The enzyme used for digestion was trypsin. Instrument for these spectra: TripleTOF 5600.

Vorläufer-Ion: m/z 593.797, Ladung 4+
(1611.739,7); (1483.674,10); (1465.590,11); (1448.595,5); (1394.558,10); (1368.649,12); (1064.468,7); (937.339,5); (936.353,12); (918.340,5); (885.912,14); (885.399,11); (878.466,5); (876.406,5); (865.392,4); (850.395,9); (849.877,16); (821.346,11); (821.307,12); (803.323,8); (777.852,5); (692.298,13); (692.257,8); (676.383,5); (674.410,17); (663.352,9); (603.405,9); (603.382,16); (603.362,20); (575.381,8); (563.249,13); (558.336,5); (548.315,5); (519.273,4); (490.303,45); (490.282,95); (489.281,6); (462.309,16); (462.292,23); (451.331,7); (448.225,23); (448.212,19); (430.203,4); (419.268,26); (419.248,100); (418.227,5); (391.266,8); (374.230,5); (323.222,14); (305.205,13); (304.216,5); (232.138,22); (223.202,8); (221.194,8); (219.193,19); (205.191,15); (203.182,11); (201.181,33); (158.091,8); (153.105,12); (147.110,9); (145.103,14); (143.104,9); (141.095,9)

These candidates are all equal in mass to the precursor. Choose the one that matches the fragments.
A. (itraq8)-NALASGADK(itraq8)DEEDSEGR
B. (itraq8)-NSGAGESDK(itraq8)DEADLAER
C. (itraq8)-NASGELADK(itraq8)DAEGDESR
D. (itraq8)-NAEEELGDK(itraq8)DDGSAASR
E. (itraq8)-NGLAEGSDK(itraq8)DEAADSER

Option A.

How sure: high
Interpreted peaks:
| m/z | ion |
|---|---|
| 158.091 | y1-17 |
| 232.138 | y2 |
| 391.266 | a1 |
| 419.248 | b1 |
| 430.203 | y4-18 |
| 448.212 | y4 |
| 462.292 | a2 |
| 490.282 | b2 |
| 563.249 | y5 |
| 575.381 | a3 |
| 603.382 | b3 |
| 674.410 | b4 |
| 692.298 | y6 |
| 777.852 | y11^2 |
| 803.323 | y7-18 |
| 821.307 | y7 |
| 849.877 | y13^2 |
| 876.406 | y14-18^2 |
| 885.399 | y14^2 |
| 918.340 | y8-18 |
| 936.353 | y8 |
| 1368.649 | y9 |
| 1483.674 | y10 |
| 1611.739 | y12 |